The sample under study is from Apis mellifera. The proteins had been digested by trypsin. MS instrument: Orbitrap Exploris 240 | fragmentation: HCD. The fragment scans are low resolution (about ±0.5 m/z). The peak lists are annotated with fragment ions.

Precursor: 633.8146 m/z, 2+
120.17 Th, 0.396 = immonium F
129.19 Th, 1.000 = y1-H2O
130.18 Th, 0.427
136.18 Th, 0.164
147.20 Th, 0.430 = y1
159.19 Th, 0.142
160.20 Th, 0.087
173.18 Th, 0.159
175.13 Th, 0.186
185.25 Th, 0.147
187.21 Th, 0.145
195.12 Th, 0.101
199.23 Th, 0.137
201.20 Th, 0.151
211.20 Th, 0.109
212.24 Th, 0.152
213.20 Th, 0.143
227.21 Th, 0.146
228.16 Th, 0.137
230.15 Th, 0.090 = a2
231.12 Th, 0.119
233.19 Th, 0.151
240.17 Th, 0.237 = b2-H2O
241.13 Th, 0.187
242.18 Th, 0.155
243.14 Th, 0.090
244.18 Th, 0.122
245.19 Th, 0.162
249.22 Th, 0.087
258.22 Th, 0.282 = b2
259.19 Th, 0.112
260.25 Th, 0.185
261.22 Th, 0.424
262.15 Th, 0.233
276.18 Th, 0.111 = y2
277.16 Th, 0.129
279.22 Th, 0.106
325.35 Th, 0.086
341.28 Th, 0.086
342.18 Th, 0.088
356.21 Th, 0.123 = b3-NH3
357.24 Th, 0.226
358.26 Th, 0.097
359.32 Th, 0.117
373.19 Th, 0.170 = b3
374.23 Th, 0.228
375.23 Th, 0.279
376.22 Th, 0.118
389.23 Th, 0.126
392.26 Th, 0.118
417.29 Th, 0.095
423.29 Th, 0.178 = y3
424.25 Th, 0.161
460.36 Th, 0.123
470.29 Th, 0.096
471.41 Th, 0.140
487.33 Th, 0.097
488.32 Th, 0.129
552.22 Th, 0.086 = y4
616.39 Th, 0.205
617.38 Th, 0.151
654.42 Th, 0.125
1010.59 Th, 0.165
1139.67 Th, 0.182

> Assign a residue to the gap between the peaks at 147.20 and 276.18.
The difference is 128.98, which corresponds to glutamate (E), residue mass 129.04.

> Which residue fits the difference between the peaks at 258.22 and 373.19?
gap=114.97; residue=aspartate (D); residue mass=115.03

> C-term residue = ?
The residue is lysine (K).

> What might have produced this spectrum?
KEDLQTEFEK
Chance of being right: 99%